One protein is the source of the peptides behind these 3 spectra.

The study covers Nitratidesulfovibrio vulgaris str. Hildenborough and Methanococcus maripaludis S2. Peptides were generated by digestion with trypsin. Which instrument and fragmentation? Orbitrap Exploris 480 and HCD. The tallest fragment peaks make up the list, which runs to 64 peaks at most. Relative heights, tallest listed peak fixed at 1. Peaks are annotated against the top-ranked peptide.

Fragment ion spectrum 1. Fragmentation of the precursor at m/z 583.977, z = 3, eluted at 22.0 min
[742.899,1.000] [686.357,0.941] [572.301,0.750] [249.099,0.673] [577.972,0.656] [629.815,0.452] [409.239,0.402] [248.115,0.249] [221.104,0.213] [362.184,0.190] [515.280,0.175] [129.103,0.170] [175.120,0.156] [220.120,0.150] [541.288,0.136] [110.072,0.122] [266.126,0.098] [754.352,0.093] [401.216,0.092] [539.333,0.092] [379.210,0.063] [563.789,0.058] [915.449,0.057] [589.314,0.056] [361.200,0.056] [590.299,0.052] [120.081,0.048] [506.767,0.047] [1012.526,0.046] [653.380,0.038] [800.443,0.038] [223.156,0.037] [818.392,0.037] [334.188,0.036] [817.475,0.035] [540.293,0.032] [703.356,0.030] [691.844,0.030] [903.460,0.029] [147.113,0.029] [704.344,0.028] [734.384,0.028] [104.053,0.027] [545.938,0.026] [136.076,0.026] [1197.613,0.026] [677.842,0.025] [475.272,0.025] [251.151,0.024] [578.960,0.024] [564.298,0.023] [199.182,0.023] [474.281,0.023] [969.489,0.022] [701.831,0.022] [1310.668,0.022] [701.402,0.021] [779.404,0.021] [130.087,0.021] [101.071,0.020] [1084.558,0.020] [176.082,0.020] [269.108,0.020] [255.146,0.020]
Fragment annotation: {"y1": 175.120, "y3": 401.216, "y6": 817.475, "y6²⁺": 409.239, "y8²⁺": 515.280, "y9²⁺": 572.301, "y10²⁺": 629.815, "y11²⁺": 686.357, "y12²⁺": 742.899, "y13³⁺": 541.288, "b2": 266.126, "b3": 379.210, "y4-NH3": 540.293, "y5-NH3": 653.380, "y6-NH3": 800.443, "y8-NH3": 1012.526, "y8-NH3²⁺": 506.767, "y9-NH3²⁺": 563.789, "y11-NH3²⁺": 677.842, "y12-NH3²⁺": 734.384, "b2-H2O": 248.115, "b2-NH3": 249.099, "b3-H2O": 361.200, "b3-NH3": 362.184, "b4-H2O": 474.281, "b4-NH3": 475.272, "b5-H2O": 589.314, "b5-NH3": 590.299, "b6-H2O": 703.356, "b6-NH3": 704.344, "b13-H2O²⁺": 779.404, "a1": 101.071, "p-H2O³⁺": 577.972, "int HI-CO": 223.156, "int HI": 251.151, "H immonium": 110.072, "F immonium": 120.081}
Interpretation: QHILDNPDFIRPER
Conf.: confident, 99%
Lower-ranked matches: none in contention

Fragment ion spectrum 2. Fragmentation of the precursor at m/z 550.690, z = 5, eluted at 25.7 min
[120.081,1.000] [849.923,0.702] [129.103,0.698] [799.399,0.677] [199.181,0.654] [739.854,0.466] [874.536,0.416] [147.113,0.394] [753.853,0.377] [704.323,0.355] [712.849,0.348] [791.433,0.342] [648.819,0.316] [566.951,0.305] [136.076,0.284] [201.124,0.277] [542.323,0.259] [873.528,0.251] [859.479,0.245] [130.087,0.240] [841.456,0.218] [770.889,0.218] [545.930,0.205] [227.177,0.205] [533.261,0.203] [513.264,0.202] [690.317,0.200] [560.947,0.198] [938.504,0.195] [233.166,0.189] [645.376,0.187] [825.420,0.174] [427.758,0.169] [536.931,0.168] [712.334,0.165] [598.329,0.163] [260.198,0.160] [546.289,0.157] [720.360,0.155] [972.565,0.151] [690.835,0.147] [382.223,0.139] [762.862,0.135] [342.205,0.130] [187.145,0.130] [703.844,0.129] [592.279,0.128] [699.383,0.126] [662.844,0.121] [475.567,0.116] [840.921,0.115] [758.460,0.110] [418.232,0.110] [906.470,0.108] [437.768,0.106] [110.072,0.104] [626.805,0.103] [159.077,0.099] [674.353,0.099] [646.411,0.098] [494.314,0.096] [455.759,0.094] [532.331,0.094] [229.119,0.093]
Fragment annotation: {"y1": 147.113, "y4": 418.232, "y5": 546.289, "y11²⁺": 598.329, "y12²⁺": 662.844, "y13²⁺": 720.360, "y14²⁺": 770.889, "y15²⁺": 799.399, "y16²⁺": 849.923, "y16³⁺": 566.951, "y17²⁺": 906.470, "b2": 227.177, "b7": 791.433, "b8": 938.504, "b23³⁺": 825.420, "y1-H2O": 129.103, "y1-NH3": 130.087, "y16-H2O²⁺": 840.921, "a2": 199.181, "int TG": 159.077, "H immonium": 110.072, "F immonium": 120.081, "Y immonium": 136.076}
Interpretation: LLGKDTYFLTGTDEHGDKIVQAAEK
Conf.: confident, 99%
Lower-ranked matches: none in contention

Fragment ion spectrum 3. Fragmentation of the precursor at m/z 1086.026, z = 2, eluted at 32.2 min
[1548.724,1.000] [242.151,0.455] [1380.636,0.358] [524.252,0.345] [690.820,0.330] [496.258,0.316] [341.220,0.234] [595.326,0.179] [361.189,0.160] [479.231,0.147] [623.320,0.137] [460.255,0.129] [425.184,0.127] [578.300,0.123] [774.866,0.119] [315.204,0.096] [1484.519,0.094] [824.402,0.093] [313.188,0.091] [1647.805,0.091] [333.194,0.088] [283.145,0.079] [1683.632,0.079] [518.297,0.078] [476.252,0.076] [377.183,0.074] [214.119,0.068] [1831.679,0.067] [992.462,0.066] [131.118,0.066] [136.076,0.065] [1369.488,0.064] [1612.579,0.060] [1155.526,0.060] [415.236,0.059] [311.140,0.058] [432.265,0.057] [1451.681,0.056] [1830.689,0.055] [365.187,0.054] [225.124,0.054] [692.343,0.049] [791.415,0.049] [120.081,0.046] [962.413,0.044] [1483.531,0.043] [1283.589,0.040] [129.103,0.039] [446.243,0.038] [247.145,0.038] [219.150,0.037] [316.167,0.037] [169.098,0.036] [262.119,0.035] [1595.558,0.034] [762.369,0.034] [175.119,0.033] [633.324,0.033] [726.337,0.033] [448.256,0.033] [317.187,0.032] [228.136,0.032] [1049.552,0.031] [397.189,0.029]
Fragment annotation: {"y1": 175.119, "y4": 518.297, "y5": 633.324, "y6": 762.369, "y8": 992.462, "y9": 1155.526, "y11": 1283.589, "y12": 1380.636, "y12²⁺": 690.820, "y13": 1451.681, "y13²⁺": 726.337, "y14": 1548.724, "y14²⁺": 774.866, "y15": 1647.805, "y15²⁺": 824.402, "b2": 311.140, "b4": 425.184, "b5": 524.252, "b6": 623.320, "b8": 791.415, "a2": 283.145, "a4": 397.189, "a5": 496.258, "a6": 595.326, "int PA": 169.098, "int GGV": 214.119, "int FGG": 262.119, "int GGVV": 313.188, "int FGGV": 361.189, "F immonium": 120.081, "Y immonium": 136.076}
Interpretation: YFGGVVPAPGAYTEEDETLR
Conf.: confident, 99%
Lower-ranked matches: none in contention

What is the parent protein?
Methionine--tRNA ligase (metG, Q72AE2, Nitratidesulfovibrio vulgaris).

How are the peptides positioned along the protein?
LLGKDTYFLTGTDEHGDKIVQAAEK (37-61), QHILDNPDFIRPER (171-184), YFGGVVPAPGAYTEEDETLR (366-385).

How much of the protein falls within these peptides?
9% of the sequence (59 out of 663 residues).